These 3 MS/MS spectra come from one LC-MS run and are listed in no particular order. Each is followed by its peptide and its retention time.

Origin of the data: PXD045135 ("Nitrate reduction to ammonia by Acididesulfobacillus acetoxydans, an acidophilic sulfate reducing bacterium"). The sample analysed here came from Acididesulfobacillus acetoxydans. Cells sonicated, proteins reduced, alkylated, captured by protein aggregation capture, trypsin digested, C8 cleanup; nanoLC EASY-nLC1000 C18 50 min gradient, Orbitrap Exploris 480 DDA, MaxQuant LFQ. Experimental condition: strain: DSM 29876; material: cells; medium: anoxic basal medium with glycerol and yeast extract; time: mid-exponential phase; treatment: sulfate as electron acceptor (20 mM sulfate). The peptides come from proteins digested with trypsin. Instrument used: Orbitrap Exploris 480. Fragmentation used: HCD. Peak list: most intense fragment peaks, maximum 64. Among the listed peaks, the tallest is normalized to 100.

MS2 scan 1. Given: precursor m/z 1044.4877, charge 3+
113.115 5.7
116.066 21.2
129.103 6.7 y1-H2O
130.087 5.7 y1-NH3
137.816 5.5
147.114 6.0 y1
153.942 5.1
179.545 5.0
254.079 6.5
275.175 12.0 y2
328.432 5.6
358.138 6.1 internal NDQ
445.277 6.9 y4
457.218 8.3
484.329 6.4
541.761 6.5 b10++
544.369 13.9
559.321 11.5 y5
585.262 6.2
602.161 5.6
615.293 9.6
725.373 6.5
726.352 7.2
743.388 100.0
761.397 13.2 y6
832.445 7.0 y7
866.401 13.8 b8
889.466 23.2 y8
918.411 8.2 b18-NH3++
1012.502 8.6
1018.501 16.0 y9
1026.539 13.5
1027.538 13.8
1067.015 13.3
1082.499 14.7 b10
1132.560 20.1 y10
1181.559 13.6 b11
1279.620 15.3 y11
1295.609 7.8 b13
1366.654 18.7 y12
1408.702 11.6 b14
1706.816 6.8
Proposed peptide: ATFKDGM[+15.9949]VTDVGGINDQSFNEGAW[+15.9949]NGLQK - 90%
Recorded at 25.5 min

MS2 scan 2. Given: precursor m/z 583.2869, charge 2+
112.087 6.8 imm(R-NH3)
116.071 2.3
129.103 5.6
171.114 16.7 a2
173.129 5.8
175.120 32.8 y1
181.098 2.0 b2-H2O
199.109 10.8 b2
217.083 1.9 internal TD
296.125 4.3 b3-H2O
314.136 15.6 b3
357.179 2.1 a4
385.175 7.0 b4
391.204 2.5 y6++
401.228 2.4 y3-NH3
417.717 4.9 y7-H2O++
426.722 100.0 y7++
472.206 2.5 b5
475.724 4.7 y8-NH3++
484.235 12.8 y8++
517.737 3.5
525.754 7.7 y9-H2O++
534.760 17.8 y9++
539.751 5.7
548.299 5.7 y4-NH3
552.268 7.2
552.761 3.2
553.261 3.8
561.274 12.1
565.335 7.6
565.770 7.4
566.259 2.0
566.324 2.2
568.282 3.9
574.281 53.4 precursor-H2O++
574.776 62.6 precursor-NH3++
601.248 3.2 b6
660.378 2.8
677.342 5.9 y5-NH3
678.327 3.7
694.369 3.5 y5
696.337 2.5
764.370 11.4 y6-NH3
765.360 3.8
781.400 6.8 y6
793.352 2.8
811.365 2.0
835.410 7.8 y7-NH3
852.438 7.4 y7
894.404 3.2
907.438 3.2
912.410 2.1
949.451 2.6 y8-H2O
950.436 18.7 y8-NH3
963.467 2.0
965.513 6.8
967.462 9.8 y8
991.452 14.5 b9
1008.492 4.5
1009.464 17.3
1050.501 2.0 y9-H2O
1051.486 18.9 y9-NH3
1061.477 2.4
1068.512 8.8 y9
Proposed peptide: PTDASEFSRR - 99%
Recorded at 22.1 min

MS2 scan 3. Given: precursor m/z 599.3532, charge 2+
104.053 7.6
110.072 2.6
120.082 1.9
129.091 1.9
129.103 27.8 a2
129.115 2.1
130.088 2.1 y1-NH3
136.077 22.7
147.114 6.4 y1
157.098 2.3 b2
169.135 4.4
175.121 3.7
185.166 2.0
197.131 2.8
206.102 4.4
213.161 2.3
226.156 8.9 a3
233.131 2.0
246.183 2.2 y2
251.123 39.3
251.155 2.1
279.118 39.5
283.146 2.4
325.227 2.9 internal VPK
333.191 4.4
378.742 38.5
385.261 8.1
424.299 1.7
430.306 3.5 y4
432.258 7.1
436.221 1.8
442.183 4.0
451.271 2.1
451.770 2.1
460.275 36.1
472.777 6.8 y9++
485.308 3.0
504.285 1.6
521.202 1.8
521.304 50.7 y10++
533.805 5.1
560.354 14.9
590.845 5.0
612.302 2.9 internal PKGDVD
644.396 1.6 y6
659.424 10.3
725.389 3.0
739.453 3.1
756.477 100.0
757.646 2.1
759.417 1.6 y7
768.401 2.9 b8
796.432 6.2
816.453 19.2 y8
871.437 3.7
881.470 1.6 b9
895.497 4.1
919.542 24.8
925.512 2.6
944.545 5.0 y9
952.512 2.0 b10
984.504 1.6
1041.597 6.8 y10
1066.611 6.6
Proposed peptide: GVPKGDVDLAVK - 90%
Recorded at 19.6 min